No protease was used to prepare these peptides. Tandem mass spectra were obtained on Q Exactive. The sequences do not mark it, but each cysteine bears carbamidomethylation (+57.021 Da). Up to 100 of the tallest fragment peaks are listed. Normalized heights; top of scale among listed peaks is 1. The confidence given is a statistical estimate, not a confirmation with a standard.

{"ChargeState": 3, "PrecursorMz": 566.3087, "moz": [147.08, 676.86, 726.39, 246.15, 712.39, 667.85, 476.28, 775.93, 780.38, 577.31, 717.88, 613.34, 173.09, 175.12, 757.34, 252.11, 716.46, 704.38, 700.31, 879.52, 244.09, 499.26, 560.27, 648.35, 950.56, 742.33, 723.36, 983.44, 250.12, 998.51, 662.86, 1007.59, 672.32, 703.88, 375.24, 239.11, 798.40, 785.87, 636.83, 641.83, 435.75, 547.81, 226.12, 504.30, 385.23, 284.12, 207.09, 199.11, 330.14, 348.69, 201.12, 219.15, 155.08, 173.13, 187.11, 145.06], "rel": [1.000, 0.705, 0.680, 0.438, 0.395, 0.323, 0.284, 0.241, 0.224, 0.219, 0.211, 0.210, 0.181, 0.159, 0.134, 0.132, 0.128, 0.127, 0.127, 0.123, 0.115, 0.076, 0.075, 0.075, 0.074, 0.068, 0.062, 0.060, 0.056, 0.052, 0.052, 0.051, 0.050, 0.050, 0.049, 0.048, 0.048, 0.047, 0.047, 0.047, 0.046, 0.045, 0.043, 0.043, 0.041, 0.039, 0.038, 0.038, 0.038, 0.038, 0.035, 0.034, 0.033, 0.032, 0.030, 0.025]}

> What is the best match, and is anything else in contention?
1. KGRKFVYAGSNSGVVQ 0.99

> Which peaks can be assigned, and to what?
{"y1": 147.08, "b13++": 676.86, "b14++": 726.39, "y2": 246.15, "b13-H2O++": 667.85, "b15++": 775.93, "b14-NH3++": 717.88, "b6": 716.46, "b7": 879.52, "b12++": 648.35, "b8": 950.56, "b9": 1007.59, "b10++": 547.81, "b9++": 504.30, "int. AGSN": 330.14, "int. GS": 145.06}

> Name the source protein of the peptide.
Semaphorin-4D (Sema4d, O09126, Mus musculus), residues 482 to 497.